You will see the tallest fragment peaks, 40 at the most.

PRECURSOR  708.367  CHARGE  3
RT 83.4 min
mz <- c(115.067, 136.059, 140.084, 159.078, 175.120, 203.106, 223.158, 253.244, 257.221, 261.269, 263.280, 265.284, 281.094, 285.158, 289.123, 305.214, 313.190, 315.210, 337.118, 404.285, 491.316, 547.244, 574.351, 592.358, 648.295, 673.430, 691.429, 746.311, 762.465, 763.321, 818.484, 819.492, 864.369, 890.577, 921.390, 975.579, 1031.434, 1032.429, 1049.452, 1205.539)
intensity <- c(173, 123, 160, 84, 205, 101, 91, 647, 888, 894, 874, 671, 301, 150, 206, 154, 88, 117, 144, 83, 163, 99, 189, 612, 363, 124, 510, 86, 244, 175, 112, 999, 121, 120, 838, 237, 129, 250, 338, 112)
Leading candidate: [+304.2071]-VSTVAGVGVQGTDTEGGER
ID confidence: 99%
Modifications: a TMTpro tag on the N-terminus; Molecular formula: C81[13C]7H148N24[15N]2O34; Monoisotopic mass: 2122.0827 Da; Explained intensity: 52%; Observed mass: 2122.079 Da; Order not fixed by the main ion series: E15-E18
Peak identities:
mz,ion
159.08,internal GT
175.12,y1
285.16,internal GVQ
305.21,whole tag
404.29,b1
491.32,b2
547.24,y5
574.35,b3-H2O
592.36,b3
648.30,y6
673.43,b4-H2O
691.43,b4
762.47,b5
763.32,y7
819.49,b6
864.37,y8
921.39,y9
975.58,b8
1031.43,y10-H2O
1032.43,y10-NH3
1049.45,y10
1205.54,y12

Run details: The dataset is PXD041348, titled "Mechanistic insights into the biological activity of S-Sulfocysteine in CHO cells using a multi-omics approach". The biological source of the sample is Cricetulus griseus. Sample conditions: run type: fraction series; strain: CHO-K1 GS; material: cells; extract: tryptic peptides, high pH reversed-phase fraction; fraction: fraction 2. Digestion: trypsin. Instrument: timsTOF Pro.